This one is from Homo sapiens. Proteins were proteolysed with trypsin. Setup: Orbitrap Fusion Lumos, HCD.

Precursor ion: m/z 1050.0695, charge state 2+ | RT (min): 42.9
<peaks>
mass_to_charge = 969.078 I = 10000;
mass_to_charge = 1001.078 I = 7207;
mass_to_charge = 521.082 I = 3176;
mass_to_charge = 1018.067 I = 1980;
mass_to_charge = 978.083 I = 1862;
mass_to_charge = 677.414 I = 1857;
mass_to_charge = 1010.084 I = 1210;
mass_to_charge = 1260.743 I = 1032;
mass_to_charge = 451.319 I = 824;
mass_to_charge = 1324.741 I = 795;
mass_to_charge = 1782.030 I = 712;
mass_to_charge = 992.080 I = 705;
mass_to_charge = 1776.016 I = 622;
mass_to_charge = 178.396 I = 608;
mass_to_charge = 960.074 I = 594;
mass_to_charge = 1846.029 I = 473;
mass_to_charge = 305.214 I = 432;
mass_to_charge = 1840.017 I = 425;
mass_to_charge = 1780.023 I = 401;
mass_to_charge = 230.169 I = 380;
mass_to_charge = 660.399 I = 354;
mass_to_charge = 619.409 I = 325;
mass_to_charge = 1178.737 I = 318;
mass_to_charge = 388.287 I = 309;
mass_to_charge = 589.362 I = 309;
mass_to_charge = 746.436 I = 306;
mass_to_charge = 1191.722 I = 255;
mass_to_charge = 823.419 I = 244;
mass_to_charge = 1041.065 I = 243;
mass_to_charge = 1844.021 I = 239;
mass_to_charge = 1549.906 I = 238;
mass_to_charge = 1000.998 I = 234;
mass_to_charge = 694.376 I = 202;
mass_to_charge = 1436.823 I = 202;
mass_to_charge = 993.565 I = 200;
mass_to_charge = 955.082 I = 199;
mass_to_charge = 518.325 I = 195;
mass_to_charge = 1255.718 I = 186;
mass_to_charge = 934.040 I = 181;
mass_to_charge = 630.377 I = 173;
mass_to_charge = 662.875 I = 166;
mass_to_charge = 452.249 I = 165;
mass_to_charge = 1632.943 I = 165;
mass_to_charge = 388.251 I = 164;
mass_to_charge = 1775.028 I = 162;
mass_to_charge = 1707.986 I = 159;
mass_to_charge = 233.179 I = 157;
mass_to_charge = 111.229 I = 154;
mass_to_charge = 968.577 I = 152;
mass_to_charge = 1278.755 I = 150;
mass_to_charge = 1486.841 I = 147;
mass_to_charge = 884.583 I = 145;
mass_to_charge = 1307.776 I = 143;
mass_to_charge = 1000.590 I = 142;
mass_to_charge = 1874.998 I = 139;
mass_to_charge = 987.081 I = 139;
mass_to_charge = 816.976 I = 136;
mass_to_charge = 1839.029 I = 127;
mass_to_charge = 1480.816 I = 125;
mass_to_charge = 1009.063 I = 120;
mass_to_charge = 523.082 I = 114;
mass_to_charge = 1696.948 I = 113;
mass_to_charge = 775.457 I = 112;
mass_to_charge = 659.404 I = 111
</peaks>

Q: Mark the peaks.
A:
  451.319 y1
  677.414 y3
  452.249 b1
  694.376 b3
  823.419 b4
  1255.718 b5
  659.404 y3-H2O
  746.436 y4-H3PO4
  1178.737 y5-H3PO4
  1307.776 y6-H3PO4
  1436.823 y7-H3PO4
  1549.906 y8-H3PO4
  775.457 y8-H3PO4(2+)
  630.377 b3-CH4SO
  1191.722 b5-CH4SO
  1324.741 b6-H3PO4
  662.875 b6-H3PO4(2+)
  1001.078 parent-H3PO4(2+)
  1018.067 parent-CH4SO(2+)
  1041.065 parent-H2O(2+)
  305.214 cleaved tag

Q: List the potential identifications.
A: (tmtpro)-M(ox)LEEK(tmtpro)S(ph)PEK(tmtpro) (high, 99%)

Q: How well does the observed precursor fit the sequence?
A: Computed m/z 1050.0674, giving +2.0 ppm error.

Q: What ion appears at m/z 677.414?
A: m/z 677.414 is y3: the last 3 residues (PEK), charge 1+.